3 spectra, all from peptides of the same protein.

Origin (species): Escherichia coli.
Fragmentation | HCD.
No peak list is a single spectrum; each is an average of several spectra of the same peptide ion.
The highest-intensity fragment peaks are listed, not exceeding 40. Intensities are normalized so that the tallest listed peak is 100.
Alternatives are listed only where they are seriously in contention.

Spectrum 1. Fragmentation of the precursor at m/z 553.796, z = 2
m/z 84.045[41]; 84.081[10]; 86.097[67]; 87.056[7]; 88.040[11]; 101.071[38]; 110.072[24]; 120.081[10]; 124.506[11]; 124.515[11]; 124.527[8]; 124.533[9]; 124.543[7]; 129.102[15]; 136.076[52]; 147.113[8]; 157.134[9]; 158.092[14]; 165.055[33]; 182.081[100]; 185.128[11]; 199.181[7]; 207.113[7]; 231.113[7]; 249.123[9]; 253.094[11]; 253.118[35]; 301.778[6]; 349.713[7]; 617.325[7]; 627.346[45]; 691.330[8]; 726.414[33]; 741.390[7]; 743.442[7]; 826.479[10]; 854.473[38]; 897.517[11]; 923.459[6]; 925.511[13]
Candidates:
#1 ILREDVQAY, probability 0.99
Identified fragments: y1 (182.081); imm. L/I (86.097); imm. Y (136.076); b5 (627.346); imm. E-H2O (84.045); imm. Q (101.071); b7 (854.473); y2 (253.118); b6 (726.414); b8 (925.511); imm. D (88.040); a8 (897.517); a7 (826.479); a2 (199.181)

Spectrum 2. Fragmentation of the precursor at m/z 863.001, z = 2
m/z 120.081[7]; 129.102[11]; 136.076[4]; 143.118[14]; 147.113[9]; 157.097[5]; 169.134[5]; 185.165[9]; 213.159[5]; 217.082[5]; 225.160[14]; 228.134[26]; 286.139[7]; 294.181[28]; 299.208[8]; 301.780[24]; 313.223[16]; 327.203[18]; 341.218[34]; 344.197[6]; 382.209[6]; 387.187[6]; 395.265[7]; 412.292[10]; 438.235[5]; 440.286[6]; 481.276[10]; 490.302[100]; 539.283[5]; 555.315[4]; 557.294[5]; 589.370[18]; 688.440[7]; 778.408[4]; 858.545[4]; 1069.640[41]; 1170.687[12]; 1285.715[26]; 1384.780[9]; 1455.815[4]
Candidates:
#1 IGVAVDTPNGLVVPVFK, probability 0.99
Identified fragments: y4 (490.302); y10 (1069.640); b4 (341.218); y2 (294.181); y12 (1285.715); GVA internal (228.134); GVAV internal (327.203); y5 (589.370); a4 (313.223); a2 (143.118); y11 (1170.687); y1-H2O (129.102); PNGLV internal (481.276); a5 (412.292); LV-CO internal (185.165); y13 (1384.780); y1 (147.113); imm. F (120.081); y6 (688.440); AVD internal (286.139); VVPV internal (395.265); AVDT internal (387.187); PNGL internal (382.209); PVF internal (344.197); b5 (440.286); GV internal (157.097); LV internal (213.159); DT internal (217.082); y14 (1455.815); y8 (858.545); b6 (555.315)

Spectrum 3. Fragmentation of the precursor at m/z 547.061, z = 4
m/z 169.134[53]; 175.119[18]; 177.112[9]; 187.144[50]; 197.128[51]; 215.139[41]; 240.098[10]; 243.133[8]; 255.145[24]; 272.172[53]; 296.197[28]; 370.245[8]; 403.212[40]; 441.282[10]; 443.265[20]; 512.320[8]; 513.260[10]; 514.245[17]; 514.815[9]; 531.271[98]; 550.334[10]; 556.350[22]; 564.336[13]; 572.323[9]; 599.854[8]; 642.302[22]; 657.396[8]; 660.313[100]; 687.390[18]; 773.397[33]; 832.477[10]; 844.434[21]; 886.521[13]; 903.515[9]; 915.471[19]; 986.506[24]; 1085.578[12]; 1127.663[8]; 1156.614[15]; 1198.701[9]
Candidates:
#1 ITPVVFIMKAVAAALEQMPR, probability 0.98
Identified fragments: y5 (660.313); y4 (531.271); y2 (272.172); b2-H2O (197.128); a2 (187.144); b2 (215.139); y3 (403.212); y6 (773.397); PVV internal (296.197); y2-NH3 (255.145); y9 (986.506); y5-H2O (642.302); PVVFI internal (556.350); y7 (844.434); PVVF internal (443.265); y8 (915.471); PVVFIM internal (687.390); y1 (175.119); y4-NH3 (514.245); y11 (1156.614); y10 (1085.578); y4-H2O (513.260); LE internal (243.133); KAVA internal (370.245); b6 (657.396)

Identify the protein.
Dihydrolipoyllysine-residue acetyltransferase component of pyruvate dehydrogenase complex (aceF, P06959).

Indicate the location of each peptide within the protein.
ILREDVQAY (356-364), ITPVVFIMKAVAAALEQMPR (457-476), IGVAVDTPNGLVVPVFK (496-512).

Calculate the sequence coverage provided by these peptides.
A total of 46 of 630 residues (7%).